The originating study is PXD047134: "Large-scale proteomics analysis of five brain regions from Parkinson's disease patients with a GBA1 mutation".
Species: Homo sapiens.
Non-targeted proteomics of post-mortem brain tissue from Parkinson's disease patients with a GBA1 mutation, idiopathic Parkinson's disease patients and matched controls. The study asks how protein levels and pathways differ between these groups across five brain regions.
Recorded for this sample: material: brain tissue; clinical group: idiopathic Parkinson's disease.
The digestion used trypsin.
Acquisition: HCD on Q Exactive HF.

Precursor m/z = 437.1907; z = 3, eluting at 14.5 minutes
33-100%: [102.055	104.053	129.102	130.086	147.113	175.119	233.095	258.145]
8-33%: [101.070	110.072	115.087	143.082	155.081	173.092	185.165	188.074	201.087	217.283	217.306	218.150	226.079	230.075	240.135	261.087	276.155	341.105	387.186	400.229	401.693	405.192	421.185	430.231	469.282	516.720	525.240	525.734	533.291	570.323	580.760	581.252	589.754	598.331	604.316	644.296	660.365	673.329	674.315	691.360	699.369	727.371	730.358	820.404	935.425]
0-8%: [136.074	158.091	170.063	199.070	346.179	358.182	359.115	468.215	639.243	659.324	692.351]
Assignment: MENDESAKEEK (prob. 0.99)
Mods: none; Elemental formula: C51H84N14O24S; Calculated monoisotopic mass: 1308.5504 Da; Intensity explained: 53%; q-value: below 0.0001; From protein: Myelin expression factor 2 (MYEF2, Q9P2K5); Protein positions: 54-64; Taxon: Homo sapiens; Precursor neutral mass: 1308.550 Da; Order not fixed by the main ion series: none
Ion assignments:
imm(E): 102.055
imm(M): 104.053
y1-18: 129.102
y1-17: 130.086
y1: 147.113
a2: 233.095
y2-18: 258.145
b2: 261.087
y2: 276.155
internal END-18: 341.105
y6^2+: 346.179
internal END: 359.115
y3-18: 387.186
y7-18^2+: 401.693
y3: 405.192
y8^2+: 468.215
y9-17^2+: 516.720
y9^2+: 525.240
y4: 533.291
y10-18^2+: 580.760
y10-17^2+: 581.252
y10^2+: 589.754
y5: 604.316
y6: 691.360
y7: 820.404
y8: 935.425